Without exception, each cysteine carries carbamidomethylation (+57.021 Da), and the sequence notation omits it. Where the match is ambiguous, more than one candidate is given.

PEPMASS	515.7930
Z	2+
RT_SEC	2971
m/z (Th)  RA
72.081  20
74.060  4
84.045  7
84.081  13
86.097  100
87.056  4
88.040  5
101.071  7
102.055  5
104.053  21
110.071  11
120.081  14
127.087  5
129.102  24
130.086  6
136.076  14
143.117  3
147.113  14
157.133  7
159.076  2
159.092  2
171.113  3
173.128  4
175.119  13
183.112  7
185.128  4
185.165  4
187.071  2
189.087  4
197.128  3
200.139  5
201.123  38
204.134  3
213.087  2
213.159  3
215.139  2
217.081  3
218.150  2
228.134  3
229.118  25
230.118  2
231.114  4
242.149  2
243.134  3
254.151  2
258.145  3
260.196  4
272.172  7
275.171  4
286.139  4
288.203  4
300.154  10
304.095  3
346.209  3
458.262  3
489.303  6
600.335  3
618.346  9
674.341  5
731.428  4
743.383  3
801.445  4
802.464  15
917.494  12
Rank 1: IDALETQLK
Chance of being right: 99%
Formula: C45H79N11O16; Calculated mass: 1029.5706 Da; Matched intensity: 62%; Bond coverage: 7 of 8; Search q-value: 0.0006; Observed mass: 1029.571 Da; Stretches of unproven order: T6-Q7
Fragment annotation: imm L/I (86.10) | a2 (201.12) | b2 (229.12) | y1-H2O (129.10) | y7 (802.46) | y1 (147.11) | imm K-NH3 (84.08) | y8 (917.49) | b3 (300.15) | y5 (618.35) | imm E-H2O (84.05) | internal AL-CO (157.13) | imm Q (101.07) | y1-NH3 (130.09) | y4 (489.30) | imm E (102.06) | imm D (88.04) | y2 (260.20) | imm T (74.06) | y6 (731.43) | internal AL (185.13) | y5-H2O (600.34) | internal LE (243.13) | internal DA (187.07) | internal LE-CO (215.14) | internal QL (242.15) | internal DA-CO (159.08)

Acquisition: For digestion, trypsin was used. Measured on Q Exactive HF-X (HCD).